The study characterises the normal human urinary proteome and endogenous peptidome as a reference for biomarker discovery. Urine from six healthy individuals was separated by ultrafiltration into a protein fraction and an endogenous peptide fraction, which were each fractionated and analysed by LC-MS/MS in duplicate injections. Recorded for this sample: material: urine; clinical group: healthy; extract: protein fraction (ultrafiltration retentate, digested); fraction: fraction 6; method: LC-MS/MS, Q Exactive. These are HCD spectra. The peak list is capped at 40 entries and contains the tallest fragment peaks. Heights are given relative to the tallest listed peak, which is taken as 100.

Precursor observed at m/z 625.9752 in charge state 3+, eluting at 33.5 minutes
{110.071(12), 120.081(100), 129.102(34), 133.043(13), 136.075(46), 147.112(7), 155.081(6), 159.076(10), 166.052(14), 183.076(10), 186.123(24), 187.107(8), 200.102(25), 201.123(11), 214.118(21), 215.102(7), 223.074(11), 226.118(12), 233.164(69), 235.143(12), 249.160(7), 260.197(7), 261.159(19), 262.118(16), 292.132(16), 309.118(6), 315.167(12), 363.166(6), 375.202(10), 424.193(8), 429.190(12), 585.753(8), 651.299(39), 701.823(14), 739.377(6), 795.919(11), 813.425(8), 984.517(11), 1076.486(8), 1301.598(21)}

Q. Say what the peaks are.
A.
110.071 immonium H
120.081 immonium F
133.043 immonium C(cam)
186.123 int. NV-CO
201.123 int. VT
214.118 int. NV
226.118 int. PQ
233.164 a2
261.159 b2
262.118 int. FN
292.132 y2
315.167 int. NVT
375.202 b3
429.190 y3
651.299 y10^2
701.823 y11^2
1076.486 y8
1301.598 y10

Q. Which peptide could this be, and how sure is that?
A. LFNVTPQDEQKFHC[+57.0215]L
Estimated confidence: 99%

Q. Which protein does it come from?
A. ICOS ligand (ICOSLG, O75144), residues 100 to 114.